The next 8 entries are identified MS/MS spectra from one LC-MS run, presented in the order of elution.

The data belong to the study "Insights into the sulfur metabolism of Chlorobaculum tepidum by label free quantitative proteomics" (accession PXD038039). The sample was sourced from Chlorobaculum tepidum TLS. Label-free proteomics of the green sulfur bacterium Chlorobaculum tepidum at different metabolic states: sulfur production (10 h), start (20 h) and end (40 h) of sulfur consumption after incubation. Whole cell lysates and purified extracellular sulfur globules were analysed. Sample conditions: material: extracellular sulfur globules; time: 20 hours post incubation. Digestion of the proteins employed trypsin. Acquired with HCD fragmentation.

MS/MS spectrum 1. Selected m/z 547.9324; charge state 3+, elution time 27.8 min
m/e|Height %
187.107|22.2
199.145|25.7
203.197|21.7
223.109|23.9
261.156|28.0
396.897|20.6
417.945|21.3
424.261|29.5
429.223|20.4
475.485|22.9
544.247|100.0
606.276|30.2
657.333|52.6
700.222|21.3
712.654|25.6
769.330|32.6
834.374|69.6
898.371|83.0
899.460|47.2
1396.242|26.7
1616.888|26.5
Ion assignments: 187.11: y2-17 | 261.16: y3 | 429.22: b4 | 544.25: b5 | 606.28: y6 | 657.33: b6 | 899.46: b8
Likeliest peptide: RTGNDLIEHTEDGGK
Confidence: 0.90
Calculated monoisotopic mass: 1640.7754 Da
Matched intensity: 40%
Order not fixed by the main ion series: R1-N4, I7-E8, T10-D12, G13-K15

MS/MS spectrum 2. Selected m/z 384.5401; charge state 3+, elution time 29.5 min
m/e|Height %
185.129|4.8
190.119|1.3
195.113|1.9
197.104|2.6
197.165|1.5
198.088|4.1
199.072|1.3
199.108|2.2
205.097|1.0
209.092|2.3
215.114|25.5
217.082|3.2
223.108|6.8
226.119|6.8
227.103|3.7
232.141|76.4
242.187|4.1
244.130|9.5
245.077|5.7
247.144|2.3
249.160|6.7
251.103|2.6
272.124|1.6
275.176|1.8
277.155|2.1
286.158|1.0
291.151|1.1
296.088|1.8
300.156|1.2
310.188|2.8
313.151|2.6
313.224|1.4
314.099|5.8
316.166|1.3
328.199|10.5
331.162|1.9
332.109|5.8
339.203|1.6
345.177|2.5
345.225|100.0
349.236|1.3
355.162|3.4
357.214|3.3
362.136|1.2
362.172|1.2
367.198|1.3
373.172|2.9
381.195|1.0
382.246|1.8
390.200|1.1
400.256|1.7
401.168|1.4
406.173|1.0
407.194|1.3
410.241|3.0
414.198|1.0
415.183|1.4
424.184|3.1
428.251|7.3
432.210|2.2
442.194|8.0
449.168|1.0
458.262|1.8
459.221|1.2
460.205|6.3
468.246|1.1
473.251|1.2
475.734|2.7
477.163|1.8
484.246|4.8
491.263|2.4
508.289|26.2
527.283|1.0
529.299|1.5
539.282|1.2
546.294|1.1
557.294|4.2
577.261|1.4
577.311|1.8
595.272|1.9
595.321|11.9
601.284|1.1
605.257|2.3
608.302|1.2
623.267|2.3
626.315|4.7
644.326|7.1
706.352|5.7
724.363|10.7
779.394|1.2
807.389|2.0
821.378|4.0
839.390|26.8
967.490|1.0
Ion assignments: 185.13: b2 | 199.07: internal ES-18 | 215.11: y2-17 | 217.08: internal ES | 223.11: internal SY-28 | 232.14: y2 | 242.19: internal LK | 244.13: internal KD | 245.08: internal DE | 249.16: internal YL-28 | 251.10: internal SY | 277.16: internal YL | 313.22: b3 | 314.10: internal DES-18 | 328.20: y3-17 | 332.11: internal DES | 345.23: y3 | 355.16: internal KDE-18 | 357.21: internal LKD | 373.17: internal KDE | 400.26: a4 | 410.24: b4-18 | 428.25: b4 | 460.21: internal KDES | 475.73: y8-17^2 | 484.25: y8^2 | 491.26: y4-17 | 508.29: y4 | 529.30: a5 | 539.28: b5-18 | 557.29: b5 | 577.31: y5-18 | 595.32: y5 | 626.32: b6-18 | 644.33: b6 | 706.35: y6-18 | 724.36: y6 | 779.39: a7 | 807.39: b7 | 821.38: y7-18 | 839.39: y7 | 967.49: y8
Likeliest peptide: ALKDESYLGR
Confidence: 0.99
Calculated monoisotopic mass: 1150.5982 Da
Matched intensity: 81%
Order not fixed by the main ion series: A1-L2, G9-R10

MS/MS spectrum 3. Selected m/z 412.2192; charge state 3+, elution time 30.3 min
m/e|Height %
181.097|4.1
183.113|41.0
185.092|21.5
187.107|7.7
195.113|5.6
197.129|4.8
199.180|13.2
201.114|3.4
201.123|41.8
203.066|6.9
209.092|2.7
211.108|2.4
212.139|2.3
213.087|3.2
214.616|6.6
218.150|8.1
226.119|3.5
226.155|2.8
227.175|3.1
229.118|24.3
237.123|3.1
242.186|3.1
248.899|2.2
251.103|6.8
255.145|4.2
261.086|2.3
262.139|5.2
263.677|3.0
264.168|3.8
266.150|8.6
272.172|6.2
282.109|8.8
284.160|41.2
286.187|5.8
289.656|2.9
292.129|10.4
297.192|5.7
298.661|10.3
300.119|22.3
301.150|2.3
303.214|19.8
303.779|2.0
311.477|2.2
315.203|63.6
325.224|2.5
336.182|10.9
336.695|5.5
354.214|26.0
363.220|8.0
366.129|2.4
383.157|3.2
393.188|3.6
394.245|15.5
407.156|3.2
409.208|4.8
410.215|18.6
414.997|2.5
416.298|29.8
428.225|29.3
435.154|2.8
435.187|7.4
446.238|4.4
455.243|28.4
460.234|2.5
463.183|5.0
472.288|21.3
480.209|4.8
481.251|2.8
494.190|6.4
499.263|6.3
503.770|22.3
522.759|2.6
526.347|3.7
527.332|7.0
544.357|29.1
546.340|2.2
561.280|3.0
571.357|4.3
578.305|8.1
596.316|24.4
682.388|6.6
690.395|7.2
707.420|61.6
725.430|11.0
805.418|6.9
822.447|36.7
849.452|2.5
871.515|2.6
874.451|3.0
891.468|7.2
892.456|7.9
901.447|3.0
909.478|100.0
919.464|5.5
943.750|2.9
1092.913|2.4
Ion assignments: 185.09: internal PS | 201.12: a2 | 203.07: internal SD | 211.11: b2-18 | 213.09: internal DP | 229.12: b2 | 242.19: internal IK | 264.17: y4-17^2 | 282.11: internal DPS-18 | 286.19: y2-17 | 292.13: internal YQ | 300.12: internal DPS | 303.21: y2 | 336.18: y8^3 | 354.21: y5^2 | 366.13: internal SDY | 407.16: internal DYQ | 416.30: y3 | 446.24: y7-18^2 | 455.24: y7^2 | 463.18: internal PSDY | 494.19: internal SDYQ | 503.77: y8^2 | 526.35: y4-18 | 527.33: y4-17 | 544.36: y4 | 561.28: y9^2 | 690.40: y5-17 | 707.42: y5 | 805.42: y6-17 | 822.45: y6 | 891.47: y7-18 | 892.46: y7-17 | 909.48: y7
Likeliest peptide: LDPSDYQIKR
Confidence: 0.99
Calculated monoisotopic mass: 1233.6354 Da
Matched intensity: 54%
Order not fixed by the main ion series: K9-R10

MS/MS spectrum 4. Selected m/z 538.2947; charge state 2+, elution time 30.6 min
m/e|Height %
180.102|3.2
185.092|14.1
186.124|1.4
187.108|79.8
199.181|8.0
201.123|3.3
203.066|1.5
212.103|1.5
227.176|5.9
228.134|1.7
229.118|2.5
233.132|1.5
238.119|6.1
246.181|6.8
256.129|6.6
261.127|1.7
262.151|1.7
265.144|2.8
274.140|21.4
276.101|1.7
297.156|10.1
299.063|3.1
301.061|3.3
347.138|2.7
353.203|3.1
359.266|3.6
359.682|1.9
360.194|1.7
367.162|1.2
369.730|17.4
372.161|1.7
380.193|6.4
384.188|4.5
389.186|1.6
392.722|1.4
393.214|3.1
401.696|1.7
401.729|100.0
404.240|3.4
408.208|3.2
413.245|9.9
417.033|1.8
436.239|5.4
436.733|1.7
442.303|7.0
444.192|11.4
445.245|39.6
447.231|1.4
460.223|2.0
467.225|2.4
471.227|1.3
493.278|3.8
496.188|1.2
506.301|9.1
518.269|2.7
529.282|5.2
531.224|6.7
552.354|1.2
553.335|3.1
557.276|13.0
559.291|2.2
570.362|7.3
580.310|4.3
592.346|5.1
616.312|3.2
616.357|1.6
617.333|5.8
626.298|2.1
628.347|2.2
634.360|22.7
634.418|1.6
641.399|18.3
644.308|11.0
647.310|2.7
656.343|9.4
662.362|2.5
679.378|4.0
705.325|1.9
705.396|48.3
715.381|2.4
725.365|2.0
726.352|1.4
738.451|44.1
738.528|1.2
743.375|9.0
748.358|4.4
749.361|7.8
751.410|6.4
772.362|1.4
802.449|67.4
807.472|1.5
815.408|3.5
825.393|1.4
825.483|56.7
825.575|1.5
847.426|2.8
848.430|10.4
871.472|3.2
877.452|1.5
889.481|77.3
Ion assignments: 185.09: internal SP | 187.11: b2 | 233.13: internal M[Oxidation]I-28 | 246.18: y2 | 256.13: b3-18 | 261.13: internal M[Oxidation]I | 274.14: b3 | 276.10: internal QM[Oxidation] | 297.16: internal PAQ | 347.14: internal AQM[Oxidation] | 353.20: y6^2 | 359.27: y3 | 360.19: internal M[Oxidation]IV | 369.73: y7-64^2 | 384.19: internal SPAQ | 389.19: internal QM[Oxidation]I | 393.21: y7-17^2 | 401.73: y7^2 | 413.25: y8-64^2 | 436.24: y8-18^2 | 436.73: y8-17^2 | 442.30: y4-64 | 444.19: internal PAQM[Oxidation] | 445.25: y8^2 | 460.22: internal AQM[Oxidation]I | 506.30: y4 | 557.28: internal PAQM[Oxidation]I | 570.36: y5-64 | 617.33: y5-17 | 634.36: y5 | 641.40: y6-64 | 656.34: internal PAQM[Oxidation]IV | 705.40: y6 | 738.45: y7-64 | 802.45: y7 | 825.48: y8-64 | 871.47: y8-18 | 889.48: y8
Likeliest peptide: SVSPAQM[Oxidation]IVK
Confidence: 0.99
Calculated monoisotopic mass: 1074.5743 Da
Matched intensity: 79%
Order not fixed by the main ion series: S1-V2, V9-K10

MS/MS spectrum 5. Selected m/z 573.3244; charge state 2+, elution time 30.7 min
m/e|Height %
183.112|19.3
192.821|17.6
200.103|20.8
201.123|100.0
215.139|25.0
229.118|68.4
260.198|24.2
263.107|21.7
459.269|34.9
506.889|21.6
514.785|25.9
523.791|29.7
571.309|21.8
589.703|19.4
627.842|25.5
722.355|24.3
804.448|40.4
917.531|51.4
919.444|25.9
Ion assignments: 201.12: a2 | 229.12: b2 | 459.27: y8^2 | 514.79: y9-18^2 | 523.79: y9^2 | 804.45: y7 | 917.53: y8
Likeliest peptide: VEIDDKVISK
Confidence: 0.90
Calculated monoisotopic mass: 1144.6340 Da
Matched intensity: 57%
Order not fixed by the main ion series: D4-K10

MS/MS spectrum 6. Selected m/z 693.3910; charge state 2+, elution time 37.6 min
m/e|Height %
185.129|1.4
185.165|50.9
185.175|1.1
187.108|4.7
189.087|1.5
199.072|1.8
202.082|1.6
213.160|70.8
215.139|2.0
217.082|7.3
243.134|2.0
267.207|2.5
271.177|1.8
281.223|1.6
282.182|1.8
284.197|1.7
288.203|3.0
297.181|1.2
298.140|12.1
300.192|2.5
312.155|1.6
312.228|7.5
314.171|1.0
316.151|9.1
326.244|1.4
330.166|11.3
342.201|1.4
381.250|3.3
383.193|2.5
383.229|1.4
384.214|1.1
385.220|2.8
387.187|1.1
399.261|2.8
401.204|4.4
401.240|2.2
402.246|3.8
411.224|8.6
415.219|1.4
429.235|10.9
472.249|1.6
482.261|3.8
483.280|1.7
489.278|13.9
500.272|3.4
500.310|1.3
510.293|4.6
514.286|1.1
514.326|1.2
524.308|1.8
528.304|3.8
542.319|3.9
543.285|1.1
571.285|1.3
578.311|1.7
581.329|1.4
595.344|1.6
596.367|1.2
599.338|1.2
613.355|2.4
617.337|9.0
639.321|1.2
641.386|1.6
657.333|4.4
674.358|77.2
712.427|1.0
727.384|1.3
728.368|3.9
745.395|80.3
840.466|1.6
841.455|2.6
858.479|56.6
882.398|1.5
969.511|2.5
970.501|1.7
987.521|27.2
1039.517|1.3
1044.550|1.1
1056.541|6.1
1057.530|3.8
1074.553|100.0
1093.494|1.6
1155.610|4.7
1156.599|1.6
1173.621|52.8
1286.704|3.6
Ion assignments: 185.13: internal LA | 185.17: a2 | 187.11: internal VS | 189.09: internal SE-28 | 199.07: internal SE-18 | 202.08: internal SN | 213.16: b2 | 215.14: internal EL-28 | 217.08: internal SE | 243.13: internal EL | 271.18: y2-17 | 282.18: internal LVS-18 | 288.20: y2 | 298.14: internal VSE-18 | 300.19: internal LVS | 312.16: internal SEL-18 | 312.23: b3 | 314.17: internal ELA | 316.15: internal VSE | 330.17: internal SEL | 381.25: b4-18 | 385.22: y3-17 | 399.26: b4 | 401.20: internal SELA | 402.25: y3 | 429.24: internal LVSE | 472.25: y4-17 | 489.28: y4 | 500.31: a5 | 510.29: b5-18 | 528.30: b5 | 578.31: y11-18^2 | 617.34: y5 | 641.39: b6 | 657.33: y6-17 | 674.36: y6 | 712.43: b7 | 727.38: y7-18 | 728.37: y7-17 | 745.40: y7 | 840.47: y8-18 | 841.46: y8-17 | 858.48: y8 | 969.51: y9-18 | 970.50: y9-17 | 987.52: y9 | 1056.54: y10-18 | 1057.53: y10-17 | 1074.55: y10 | 1155.61: y11-18 | 1156.60: y11-17 | 1173.62: y11 | 1286.70: y12
Likeliest peptide: VLVSELAGQSNIR
Confidence: 0.99
Calculated monoisotopic mass: 1384.7674 Da
Matched intensity: 92%
Order not fixed by the main ion series: I12-R13

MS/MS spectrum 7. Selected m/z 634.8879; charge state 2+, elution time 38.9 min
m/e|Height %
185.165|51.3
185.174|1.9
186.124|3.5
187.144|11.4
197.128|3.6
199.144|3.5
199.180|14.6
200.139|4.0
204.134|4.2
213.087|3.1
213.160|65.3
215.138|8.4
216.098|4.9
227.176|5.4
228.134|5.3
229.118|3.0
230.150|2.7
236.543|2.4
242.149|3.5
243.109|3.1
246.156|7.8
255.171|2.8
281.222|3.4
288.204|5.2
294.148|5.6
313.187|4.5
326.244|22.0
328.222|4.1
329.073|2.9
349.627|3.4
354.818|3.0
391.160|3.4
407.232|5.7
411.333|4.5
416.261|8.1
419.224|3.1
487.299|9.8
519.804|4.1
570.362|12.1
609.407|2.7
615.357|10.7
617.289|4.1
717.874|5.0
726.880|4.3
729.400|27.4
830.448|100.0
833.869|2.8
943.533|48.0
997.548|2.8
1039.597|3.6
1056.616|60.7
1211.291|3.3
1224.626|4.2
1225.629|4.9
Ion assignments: 185.17: a2 | 187.14: internal IT-28 | 197.13: internal IT-18 | 199.18: internal LI-28 | 213.16: b2 | 215.14: internal IT | 216.10: internal TN | 227.18: internal LI | 242.15: internal AGI | 243.11: internal NQ | 246.16: y2 | 313.19: internal AGIA | 326.24: b3 | 328.22: internal LIT | 416.26: y4 | 487.30: y5 | 519.80: y10-18^2 | 615.36: y6 | 729.40: y7 | 830.45: y8 | 943.53: y9 | 1039.60: y10-17 | 1056.62: y10
Likeliest peptide: IVLITNQAGIAR
Confidence: 0.99
Calculated monoisotopic mass: 1267.7612 Da
Matched intensity: 80%
Order not fixed by the main ion series: I1-V2, G9-I10, A11-R12

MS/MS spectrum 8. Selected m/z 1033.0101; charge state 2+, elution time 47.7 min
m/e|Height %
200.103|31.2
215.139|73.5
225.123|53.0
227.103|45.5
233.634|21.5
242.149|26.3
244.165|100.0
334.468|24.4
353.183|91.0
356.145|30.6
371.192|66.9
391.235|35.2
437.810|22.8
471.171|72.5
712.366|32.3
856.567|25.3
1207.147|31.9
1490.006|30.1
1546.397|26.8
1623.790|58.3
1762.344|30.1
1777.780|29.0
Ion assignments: 200.10: internal QA | 215.14: a2 | 225.12: b2-18 | 227.10: internal PE | 242.15: internal LQ | 244.17: y2 | 353.18: b3-18 | 356.15: internal PEE | 371.19: b3 | 391.24: y3 | 471.17: internal PEED | 712.37: y6 | 1623.79: y14
Likeliest peptide: ELQAPEEDLSQISFSFPK
Confidence: 0.90
Calculated monoisotopic mass: 2064.0052 Da
Matched intensity: 75%
Order not fixed by the main ion series: E1-Q3, P5-I12, S13-S15, P17-K18